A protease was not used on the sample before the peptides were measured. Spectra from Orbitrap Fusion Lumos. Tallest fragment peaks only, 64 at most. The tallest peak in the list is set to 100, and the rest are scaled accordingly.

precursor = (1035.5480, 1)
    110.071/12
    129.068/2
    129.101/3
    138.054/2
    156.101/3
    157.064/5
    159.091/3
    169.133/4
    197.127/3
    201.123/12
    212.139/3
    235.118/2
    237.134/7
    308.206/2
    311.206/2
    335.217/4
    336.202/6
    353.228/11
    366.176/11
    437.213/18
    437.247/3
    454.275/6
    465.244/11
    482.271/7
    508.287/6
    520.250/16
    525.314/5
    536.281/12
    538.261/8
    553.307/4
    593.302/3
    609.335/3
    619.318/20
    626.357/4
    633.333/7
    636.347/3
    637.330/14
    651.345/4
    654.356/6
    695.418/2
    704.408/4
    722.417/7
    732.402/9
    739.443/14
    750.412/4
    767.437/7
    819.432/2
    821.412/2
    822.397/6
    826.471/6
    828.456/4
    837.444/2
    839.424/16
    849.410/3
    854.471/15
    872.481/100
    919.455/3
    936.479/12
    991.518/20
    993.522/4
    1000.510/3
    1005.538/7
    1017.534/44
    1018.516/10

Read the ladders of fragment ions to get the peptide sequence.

With a charge of 1+, the precursor at m/z 1035.5480 amounts to 1034.541 Da as a neutral molecule.

b series read N-terminus first; origin at a proton (1.007):
b2 197.127: +196.120 = a mass that would fit P + V
b3 353.228: +156.101 = R
b4 482.271: +129.043 = E
b5 553.307: +71.036 = A
b6 654.356: +101.049 = T
b7 767.437: +113.081 = L/I
b8 854.471: +87.034 = S
From the last b ion to the whole peptide (MH+ - H2O): 163.07 = Y

These steps get as far as {196.120}REATLSY, leaving the gaps open. I and L are not distinguished.

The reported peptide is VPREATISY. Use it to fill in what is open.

The gap of 196.120 is VP, calculated 196.121.
Peptide mass: 1034.540 Da (calculated).

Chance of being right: 0.99
Fragment assignments: 169.133 -> a2+, 197.127 -> b2+, 353.228 -> b3+, 454.275 -> a4+, 465.244 -> b4-NH3+, 482.271 -> b4+, 525.314 -> a5+, 536.281 -> b5-NH3+, 553.307 -> b5+, 626.357 -> a6+, 636.347 -> b6-H2O+, 637.330 -> b6-NH3+, 654.356 -> b6+, 739.443 -> a7+, 750.412 -> b7-NH3+, 767.437 -> b7+, 821.412 -> y7-H2O+, 822.397 -> y7-NH3+, 826.471 -> a8+, 837.444 -> b8-NH3+, 839.424 -> y7+, 854.471 -> b8+, 919.455 -> y8-NH3+, 936.479 -> y8+, 1017.534 -> precursor-H2O+, 1018.516 -> precursor-NH3+